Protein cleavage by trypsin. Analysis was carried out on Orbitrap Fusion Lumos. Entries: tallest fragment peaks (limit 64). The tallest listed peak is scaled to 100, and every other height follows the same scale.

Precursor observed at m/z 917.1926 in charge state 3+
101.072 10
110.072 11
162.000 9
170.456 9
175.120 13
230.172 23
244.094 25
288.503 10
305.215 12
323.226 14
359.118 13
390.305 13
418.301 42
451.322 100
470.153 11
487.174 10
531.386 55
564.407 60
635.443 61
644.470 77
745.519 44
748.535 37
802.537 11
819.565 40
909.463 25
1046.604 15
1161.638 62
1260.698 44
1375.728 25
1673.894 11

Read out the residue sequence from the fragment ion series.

At charge 3+, a precursor m/z of 917.1926 gives a neutral mass of 2748.556 Da.

y ladder, starting at 19.018 for water plus a proton, read from the C-terminus:
y1 451.322: +432.304 = K(+304.21)
y2 564.407: +113.085 = L/I
y3 635.443: +71.036 = A
y4 748.535: +113.092 = L/I
y5 819.565: +71.030 = A
The whole peptide (MH+) lies 1930.00 above the last y ion, matching residues left unassigned

b ladder (N-terminus first), start = proton (1.007):
b1 418.301: +417.294 = L/I with the terminal +304.21
b2 531.386: +113.085 = L/I
b3 644.470: +113.084 = L/I
b4 745.519: +101.049 = T
b5 802.537: +57.018 = G
b7 1046.604: +244.067 = a gap that could be D + E
b8 1161.638: +115.034 = D
b9 1260.698: +99.060 = V
b10 1375.728: +115.030 = D

Across the two ladders, b 1375.728 to the complement of y 819.565: 555.28 = residues left unassigned

Sequence with mass gaps: (tmtpro)-LLLTG<244.067>DVD<555.28>ALALK(tmtpro). Any L could be I.

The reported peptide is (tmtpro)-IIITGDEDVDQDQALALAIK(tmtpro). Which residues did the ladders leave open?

244.067 Da is DE, whose residues add up to 244.070.
555.28 Da is QDQAL, whose residues add up to 555.265.
The whole peptide comes to 2748.541 Da, against 2748.556 measured.

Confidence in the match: 99%
Peak annotations:
* 451.322 = y1 +K(tmtpro)
* 564.407 = y2 +I
* 635.443 = y3 +A
* 748.535 = y4 +L
* 819.565 = y5 +A
* 418.301 = b1 +(tmtpro)-I
* 531.386 = b2 +I
* 644.470 = b3 +I
* 745.519 = b4 +T
* 802.537 = b5 +G
* 1046.604 = b7 +DE
* 1161.638 = b8 +D
* 1260.698 = b9 +V
* 1375.728 = b10 +D
* 390.305 = a1
* 244.094 = DQ internal
* 101.072 = Q immonium
* 305.215 = whole tag